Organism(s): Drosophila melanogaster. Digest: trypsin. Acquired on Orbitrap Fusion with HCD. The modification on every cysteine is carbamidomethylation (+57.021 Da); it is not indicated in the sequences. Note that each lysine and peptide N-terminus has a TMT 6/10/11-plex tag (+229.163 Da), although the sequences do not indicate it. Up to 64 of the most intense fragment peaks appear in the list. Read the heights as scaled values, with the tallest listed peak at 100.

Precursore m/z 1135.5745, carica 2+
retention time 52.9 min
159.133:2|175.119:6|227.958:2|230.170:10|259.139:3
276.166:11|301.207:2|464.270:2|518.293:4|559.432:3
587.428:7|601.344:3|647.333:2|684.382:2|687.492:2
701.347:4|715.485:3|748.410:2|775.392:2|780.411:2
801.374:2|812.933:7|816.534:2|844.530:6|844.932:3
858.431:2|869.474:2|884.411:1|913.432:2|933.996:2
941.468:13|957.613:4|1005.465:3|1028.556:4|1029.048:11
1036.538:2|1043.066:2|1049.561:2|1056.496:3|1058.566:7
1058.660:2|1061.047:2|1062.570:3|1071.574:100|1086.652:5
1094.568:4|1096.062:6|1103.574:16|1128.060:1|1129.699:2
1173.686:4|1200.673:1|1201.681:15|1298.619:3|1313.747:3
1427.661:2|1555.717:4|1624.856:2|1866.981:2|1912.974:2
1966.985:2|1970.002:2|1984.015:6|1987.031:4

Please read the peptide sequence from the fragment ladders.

The precursor at m/z 1135.5745 with charge 2+ has a neutral mass of 2269.134 Da.

y-ion series, C-terminus onward, starting at 19.018 (water plus a proton):
y1 175.119: +156.101 = R
y2 276.166: +101.047 = T
y4 518.293: +242.127 = a gap that could be E + L/I
y5 647.333: +129.040 = E
y6 775.392: +128.059 = Q
End of the y ladder to MH+: 1494.75 = an unresolved gap

Reading from the N-terminal end, the b series starts at a proton (1.007):
b1 587.428: +586.421 = K(+229.16) with the terminal +229.16
b2 715.485: +128.057 = Q
b3 844.530: +129.045 = E
b4 957.613: +113.083 = L/I
b5 1086.652: +129.039 = E
b6 1201.681: +115.029 = D

Between the cleavages of b 1201.681 and y 775.392, by the precursor mass: 294.08 = maybe M(+15.99) + M(+15.99)

Result: KQELED[gap 294.08]QE[gap 242.127]TR, incomplete where a mass is shown. Leu and Ile weigh the same, so both are written L.

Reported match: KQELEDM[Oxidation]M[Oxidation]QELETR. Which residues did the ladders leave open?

M[Oxidation]M[Oxidation] weighs 294.071, for the gap of 294.08.
LE weighs 242.127, for the gap of 242.127.
Total: 2269.134 Da calculated, 2269.134 Da from the precursor.

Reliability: secure, 99%
Assigned peaks: 175.119 (y1), 230.170 (intact tag), 259.139 (y2-NH3), 276.166 (y2), 518.293 (y4), 559.432 (a1), 587.428 (b1), 647.333 (y5), 687.492 (a2), 715.485 (b2), 775.392 (y6), 816.534 (a3), 844.530 (b3), 858.431 (y7-CH4SO), 957.613 (b4), 1005.465 (y8-CH4SO), 1058.660 (a5), 1086.652 (b5), 1103.574 (parent-CH4SO(2+)), 1173.686 (a6), 1201.681 (b6)